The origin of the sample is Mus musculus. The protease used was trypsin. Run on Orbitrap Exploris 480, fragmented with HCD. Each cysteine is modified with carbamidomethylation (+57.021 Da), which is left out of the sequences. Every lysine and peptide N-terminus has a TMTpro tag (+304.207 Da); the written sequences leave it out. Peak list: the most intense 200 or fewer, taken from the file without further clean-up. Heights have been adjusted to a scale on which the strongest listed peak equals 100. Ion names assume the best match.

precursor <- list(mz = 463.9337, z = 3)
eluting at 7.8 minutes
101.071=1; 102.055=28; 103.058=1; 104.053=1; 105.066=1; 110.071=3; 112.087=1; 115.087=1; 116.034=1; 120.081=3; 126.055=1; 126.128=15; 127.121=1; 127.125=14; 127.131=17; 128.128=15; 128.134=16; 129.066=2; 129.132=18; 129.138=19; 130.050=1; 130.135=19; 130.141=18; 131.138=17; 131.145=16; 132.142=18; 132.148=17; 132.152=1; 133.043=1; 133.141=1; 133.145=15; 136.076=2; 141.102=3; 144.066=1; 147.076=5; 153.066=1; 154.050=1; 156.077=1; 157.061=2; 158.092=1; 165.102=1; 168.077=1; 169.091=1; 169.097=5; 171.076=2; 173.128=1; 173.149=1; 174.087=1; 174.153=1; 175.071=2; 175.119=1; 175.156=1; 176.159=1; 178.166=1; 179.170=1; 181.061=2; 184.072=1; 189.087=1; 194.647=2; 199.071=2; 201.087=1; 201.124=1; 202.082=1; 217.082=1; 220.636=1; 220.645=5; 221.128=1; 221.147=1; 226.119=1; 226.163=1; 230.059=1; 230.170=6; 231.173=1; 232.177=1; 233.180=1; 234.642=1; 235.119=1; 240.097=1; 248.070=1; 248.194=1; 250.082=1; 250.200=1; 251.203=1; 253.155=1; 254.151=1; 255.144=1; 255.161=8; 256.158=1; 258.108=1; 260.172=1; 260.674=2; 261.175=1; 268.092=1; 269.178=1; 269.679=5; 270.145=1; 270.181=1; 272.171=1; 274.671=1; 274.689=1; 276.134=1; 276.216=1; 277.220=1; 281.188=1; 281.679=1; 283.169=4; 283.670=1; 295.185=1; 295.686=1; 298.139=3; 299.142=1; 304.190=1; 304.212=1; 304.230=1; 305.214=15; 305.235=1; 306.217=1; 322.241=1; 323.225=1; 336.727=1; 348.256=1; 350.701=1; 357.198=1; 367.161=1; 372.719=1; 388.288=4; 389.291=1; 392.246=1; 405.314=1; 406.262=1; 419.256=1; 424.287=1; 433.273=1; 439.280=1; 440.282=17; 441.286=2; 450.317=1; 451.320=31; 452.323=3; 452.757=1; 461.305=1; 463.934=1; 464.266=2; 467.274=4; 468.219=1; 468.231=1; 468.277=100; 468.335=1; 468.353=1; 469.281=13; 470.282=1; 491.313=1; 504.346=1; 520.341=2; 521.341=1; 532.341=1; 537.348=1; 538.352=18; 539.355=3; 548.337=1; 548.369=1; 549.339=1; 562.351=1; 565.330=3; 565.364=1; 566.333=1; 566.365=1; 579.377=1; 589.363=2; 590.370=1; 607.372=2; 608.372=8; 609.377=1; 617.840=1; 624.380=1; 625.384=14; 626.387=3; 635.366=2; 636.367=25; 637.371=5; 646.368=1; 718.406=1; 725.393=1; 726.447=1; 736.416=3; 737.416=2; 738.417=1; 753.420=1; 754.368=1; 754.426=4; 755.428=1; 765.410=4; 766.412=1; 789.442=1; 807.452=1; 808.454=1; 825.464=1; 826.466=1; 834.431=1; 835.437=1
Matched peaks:
102.055	immonium E
103.058	immonium E+i
126.128	reporter ion
127.121	reporter ion
127.125	reporter ion
127.131	reporter ion
128.128	reporter ion
128.134	reporter ion
129.132	reporter ion
129.138	reporter ion
130.135	reporter ion
130.141	reporter ion
131.138	reporter ion
131.145	reporter ion
132.142	reporter ion
132.148	reporter ion
132.152	reporter ion
133.141	reporter ion
133.145	reporter ion
136.076	immonium Y
141.102	internal-PA-28
147.076	internal-SS-28
157.061	internal-SS-18
169.097	internal-PA
175.071	internal-SS
189.087	internal-ES-28
199.071	internal-ES-18
201.087	internal-AE
217.082	internal-ES
226.163	y1(2+)
260.674	y2-18(2+)
261.175	y2-18(2+)+i
269.679	y2(2+)
270.181	y2(2+)+i
298.139	internal-PAE
299.142	internal-PAE+i
304.190	y3-18(2+)
305.214	intact tag
306.217	intact tag+i
440.282	a1
441.286	a1+i
451.320	y1
452.323	y1+i
452.757	y6-18(2+)
463.934	prec(3+)
468.277	b1
469.281	b1+i
470.282	b1+2i
520.341	y2-18
521.341	y2-18+i
538.352	y2
539.355	y2+i
565.330	b2
566.333	b2+i
607.372	y3-18
608.372	a3
609.377	a3+i
625.384	y3
626.387	y3+i
636.367	b3
637.371	b3+i
736.416	y4-18
737.416	a4
738.417	a4+i
754.426	y4
755.428	y4+i
765.410	b4
766.412	b4+i
807.452	y5-18
808.454	y5-18+i
825.464	y5
826.466	y5+i
834.431	b5-18
835.437	b5-18+i
Candidates:
#1 YPAESSK (confidence 0.99)
PTMs: only the fixed ones; Error: -0.3 ppm; Explained intensity: 84%; Protein: Proteasome adapter and scaffold protein ECM29 (Ecpas, Q6PDI5); Location: 144-150; Protein's organism: Mus musculus; Residues whose order the peaks leave open: none